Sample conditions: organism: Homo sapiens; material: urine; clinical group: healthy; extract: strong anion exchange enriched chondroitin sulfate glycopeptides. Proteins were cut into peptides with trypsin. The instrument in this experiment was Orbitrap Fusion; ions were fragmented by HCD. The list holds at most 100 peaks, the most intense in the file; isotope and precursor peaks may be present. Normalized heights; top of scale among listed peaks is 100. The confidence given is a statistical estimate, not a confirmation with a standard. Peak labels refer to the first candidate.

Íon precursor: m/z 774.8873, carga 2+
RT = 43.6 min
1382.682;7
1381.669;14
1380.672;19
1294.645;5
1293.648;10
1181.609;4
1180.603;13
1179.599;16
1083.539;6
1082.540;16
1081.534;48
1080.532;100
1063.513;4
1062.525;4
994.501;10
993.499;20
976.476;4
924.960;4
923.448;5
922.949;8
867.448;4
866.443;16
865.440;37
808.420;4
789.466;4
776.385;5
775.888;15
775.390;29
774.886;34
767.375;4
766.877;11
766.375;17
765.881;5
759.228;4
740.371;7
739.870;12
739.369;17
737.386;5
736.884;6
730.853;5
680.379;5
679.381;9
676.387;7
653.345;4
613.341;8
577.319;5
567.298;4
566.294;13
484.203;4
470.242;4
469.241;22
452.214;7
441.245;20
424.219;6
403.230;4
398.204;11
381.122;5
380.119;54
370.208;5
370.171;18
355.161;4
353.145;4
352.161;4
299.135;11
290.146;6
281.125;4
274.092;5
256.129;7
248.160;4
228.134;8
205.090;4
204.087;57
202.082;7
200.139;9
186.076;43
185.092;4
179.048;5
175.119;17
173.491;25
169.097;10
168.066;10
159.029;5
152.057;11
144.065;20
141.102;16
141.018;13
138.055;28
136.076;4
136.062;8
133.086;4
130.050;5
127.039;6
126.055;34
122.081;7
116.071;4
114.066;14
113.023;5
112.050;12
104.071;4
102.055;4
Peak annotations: 102.055 E immonium, 136.076 Y immonium, 141.102 a2, 169.097 b2, 175.119 y1, 185.092 int(PS), 202.082 int(SN), 228.134 a3, 256.129 b3, 281.125 int(PSN-H2O), 290.146 y2, 299.135 int(PSN), 352.161 b4-H2O, 353.145 b4-NH3, 370.171 b4, 398.204 int(PSNV), 403.230 y3, 424.219 y7-H2O^2+, 441.245 a5, 452.214 b5-NH3, 469.241 b5, 470.242 b5 isotope, 566.294 y4, 567.298 y4 isotope, 679.381 y5, 680.379 y5 isotope, 730.853 y13-NH3^2+, 739.369 y13^2+, 739.870 y13^2+ isotope, 740.371 y13^2+ 2nd isotope, 765.881 precursor-H2O^2+, 766.375 precursor-NH3^2+, 766.877 precursor-NH3^2+ isotope, 767.375 precursor-NH3^2+ 2nd isotope, 774.886 precursor^2+, 775.390 precursor^2+ isotope, 775.888 precursor^2+ 2nd isotope, 776.385 precursor^2+ 3rd isotope, 808.420 y6, 865.440 y7, 866.443 y7 isotope, 867.448 y7 2nd isotope, 976.476 y8-NH3, 993.499 y8, 994.501 y8 isotope, 1062.525 y9-H2O, 1063.513 y9-NH3, 1080.532 y9, 1081.534 y9 isotope, 1082.540 y9 2nd isotope, 1083.539 y9 3rd isotope, 1179.599 y10, 1180.603 y10 isotope, 1181.609 y10 2nd isotope, 1293.648 y11, 1294.645 y11 isotope, 1380.672 y12, 1381.669 y12 isotope, 1382.682 y12 2nd isotope
First choice: APSNVSQGEIYIDR, 99%
Neutral mass: 1547.760 Da; Residues the ladder does not order: none